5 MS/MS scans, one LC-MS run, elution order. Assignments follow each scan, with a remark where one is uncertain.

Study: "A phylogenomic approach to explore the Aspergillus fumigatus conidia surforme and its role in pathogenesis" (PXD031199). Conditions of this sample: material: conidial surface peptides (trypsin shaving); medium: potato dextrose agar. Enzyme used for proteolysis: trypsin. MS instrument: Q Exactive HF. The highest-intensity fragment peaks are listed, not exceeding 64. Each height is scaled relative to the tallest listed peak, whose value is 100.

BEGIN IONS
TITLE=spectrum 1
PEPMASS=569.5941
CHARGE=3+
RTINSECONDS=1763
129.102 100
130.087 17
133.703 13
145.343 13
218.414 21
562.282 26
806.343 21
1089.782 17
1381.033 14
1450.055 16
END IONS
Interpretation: KEEAEDAKDEPSGSSK
ID confidence: about even
Peak assignments:
129.102 y1-H2O+
562.282 y6+
806.343 y8+
130.087 y1-NH3+

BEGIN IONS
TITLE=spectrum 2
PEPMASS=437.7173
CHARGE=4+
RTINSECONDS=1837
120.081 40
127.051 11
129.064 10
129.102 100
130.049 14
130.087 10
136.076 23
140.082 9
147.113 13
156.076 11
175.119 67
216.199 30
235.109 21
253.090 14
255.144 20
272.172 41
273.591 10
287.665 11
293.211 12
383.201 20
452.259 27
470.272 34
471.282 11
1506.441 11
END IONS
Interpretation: unknown

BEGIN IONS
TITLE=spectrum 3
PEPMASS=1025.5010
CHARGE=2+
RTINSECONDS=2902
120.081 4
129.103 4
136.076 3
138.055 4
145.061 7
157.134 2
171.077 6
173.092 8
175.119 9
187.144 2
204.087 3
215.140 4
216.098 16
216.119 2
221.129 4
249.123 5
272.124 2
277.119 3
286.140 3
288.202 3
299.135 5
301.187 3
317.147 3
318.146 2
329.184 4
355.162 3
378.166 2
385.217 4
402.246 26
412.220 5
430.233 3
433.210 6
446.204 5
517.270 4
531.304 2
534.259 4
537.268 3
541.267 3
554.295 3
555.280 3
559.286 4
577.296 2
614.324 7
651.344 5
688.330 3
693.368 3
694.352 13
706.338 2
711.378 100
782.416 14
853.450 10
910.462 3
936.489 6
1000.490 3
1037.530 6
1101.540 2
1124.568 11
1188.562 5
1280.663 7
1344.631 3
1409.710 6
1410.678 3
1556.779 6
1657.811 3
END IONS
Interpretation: SGALTFEK(+42.01)SSM(+15.99)AAPPDNLR
ID confidence: almost certain
Modified residues: acetylation on K8 and oxidation on M11
Chemical formula: C87H140N24O31S
Peak assignments:
711.378 y6+
402.246 y3+
216.098 b3+
782.416 y7+
694.352 y6-NH3+
853.450 y8+
175.119 y1+
1280.663 y12-CH4SO+
614.324 y5+
145.061 b2+
936.489 y9-CH4SO+
249.123 int(TF)
412.220 b5-H2O+
120.081 immonium F
559.286 b6-H2O+
221.129 int(TF-CO)
534.259 int(FEK(+42.01)S)
517.270 y4+
215.140 int(LT)
385.217 y3-NH3+
329.184 b4+
537.268 int(PPDNL)
688.330 b7-H2O+
693.368 y6-H2O+
277.119 int(FE)
301.187 a4+
288.202 y2+
430.233 b5+
1657.811 y15-CH4SO+
1000.490 y9+
187.144 int(LT-CO)
378.166 int(TFE)
706.338 b7+
577.296 b6+

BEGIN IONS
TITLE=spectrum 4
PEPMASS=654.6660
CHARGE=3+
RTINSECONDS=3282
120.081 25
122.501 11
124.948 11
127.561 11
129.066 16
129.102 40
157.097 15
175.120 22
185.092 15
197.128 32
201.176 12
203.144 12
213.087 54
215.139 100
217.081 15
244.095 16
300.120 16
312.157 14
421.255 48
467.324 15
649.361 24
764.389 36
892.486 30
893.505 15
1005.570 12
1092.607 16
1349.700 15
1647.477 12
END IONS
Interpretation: ELSPDAGAESIKDLDFVR
ID confidence: highly likely
Modified residues: none
Chemical formula: C85H136N22O31
Peak assignments:
215.139 a2+
213.087 int(PD)
421.255 y3+
764.389 y6+
892.486 y7+
120.081 immonium F
649.361 y5+
175.120 y1+
1092.607 y9+
129.066 int(AG)
300.120 int(SPD)
217.081 int(ES)
185.092 int(SP)
157.097 int(SP-CO)
1349.700 y12+
312.157 b3-H2O+
1005.570 y8+

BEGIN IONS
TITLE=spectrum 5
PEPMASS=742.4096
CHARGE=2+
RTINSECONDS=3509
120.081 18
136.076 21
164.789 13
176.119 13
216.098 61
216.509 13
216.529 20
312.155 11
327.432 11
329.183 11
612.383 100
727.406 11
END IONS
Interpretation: SQLESLVDPLINR
ID confidence: highly likely
Modified residues: none
Chemical formula: C64H110N18O22
Peak assignments:
612.383 y5+
216.098 b2+
312.155 b3-NH3+
329.183 b3+
727.406 y6+